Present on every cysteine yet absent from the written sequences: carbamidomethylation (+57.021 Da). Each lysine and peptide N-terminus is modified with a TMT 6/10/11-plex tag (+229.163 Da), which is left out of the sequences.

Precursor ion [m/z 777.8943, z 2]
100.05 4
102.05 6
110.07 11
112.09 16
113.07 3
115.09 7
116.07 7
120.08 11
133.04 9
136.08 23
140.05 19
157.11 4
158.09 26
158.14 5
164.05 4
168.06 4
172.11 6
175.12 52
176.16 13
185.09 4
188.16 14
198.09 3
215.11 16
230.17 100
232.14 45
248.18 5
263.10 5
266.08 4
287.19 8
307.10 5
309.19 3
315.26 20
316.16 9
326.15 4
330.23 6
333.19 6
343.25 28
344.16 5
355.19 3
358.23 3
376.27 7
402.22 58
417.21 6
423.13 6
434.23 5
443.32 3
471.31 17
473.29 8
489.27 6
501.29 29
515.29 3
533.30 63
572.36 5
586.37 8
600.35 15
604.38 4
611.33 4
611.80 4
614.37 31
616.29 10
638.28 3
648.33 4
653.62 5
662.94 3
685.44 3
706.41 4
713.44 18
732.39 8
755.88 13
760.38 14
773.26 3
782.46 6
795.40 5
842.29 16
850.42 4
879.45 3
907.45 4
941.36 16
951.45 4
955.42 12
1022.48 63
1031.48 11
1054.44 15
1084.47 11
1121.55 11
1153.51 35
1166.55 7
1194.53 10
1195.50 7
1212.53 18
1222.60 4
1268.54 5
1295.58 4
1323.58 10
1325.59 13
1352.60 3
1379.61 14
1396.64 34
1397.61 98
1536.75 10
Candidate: LQECFDVTTGR - very strong, 99%
PTMs: only the fixed ones
Theoretical neutral mass: 1553.7711 Da
Error: +1.9 ppm
Share of listed intensity explained: 47%
Residues the ladder does not order: none
Fragment assignments:
E immonium: 102.05
R-NH3 immonium: 112.09
F immonium: 120.08
C(cam) immonium: 133.04
y_1-H2O: 157.11
y_1-NH3: 158.09
y_1: 175.12
y_2-NH3: 215.11
cleaved tag: 230.17
y_2: 232.14
a_1: 315.26
y_3-NH3: 316.16
y_3: 333.19
b_1: 343.25
y_4-NH3: 417.21
int. CFD: 423.13
y_4: 434.23
a_2: 443.32
b_2: 471.31
y_5-H2O: 515.29
y_5: 533.30
a_3: 572.36
b_3: 600.35
y_6: 648.33
a_4: 732.39
b_4: 760.38
y_7: 795.40
b_5: 907.45
y_8: 955.42
b_6: 1022.48
y_9: 1084.47
b_7: 1121.55
y_10-NH3: 1195.50
y_10: 1212.53
b_8: 1222.60

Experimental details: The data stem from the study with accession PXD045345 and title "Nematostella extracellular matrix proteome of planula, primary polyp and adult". In terms of species, the sample is from Nematostella vectensis. Sample details: material: decellularized mesoglea (extracellular matrix). Enzyme: trypsin. Instrument of acquisition: Q Exactive.